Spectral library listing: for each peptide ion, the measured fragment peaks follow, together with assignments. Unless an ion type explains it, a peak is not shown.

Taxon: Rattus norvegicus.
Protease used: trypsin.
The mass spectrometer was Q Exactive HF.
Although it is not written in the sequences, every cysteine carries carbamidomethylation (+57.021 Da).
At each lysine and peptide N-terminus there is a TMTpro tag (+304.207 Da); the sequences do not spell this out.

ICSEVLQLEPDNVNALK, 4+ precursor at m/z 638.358
305.2142		145 intact tag;
327.1301		213 int PDN;
418.2984		221 b1;
426.1979		75 int PDNV;
451.3198		1000 y1;
564.4038		368 y2;
635.4409		177 y3;
665.3612		105 b3;
749.4843		240 y4;
766.4083		75 a4;
776.3931		89 b4-18;
794.4033		844 b4;
865.4774		69 a5;
893.4716		670 b5;
1006.5558		276 b6;
1134.6146		125 b7;
1174.6746		80 y8;
1247.6993		61 b8;
1376.7396		79 b9
Probability correct: 0.99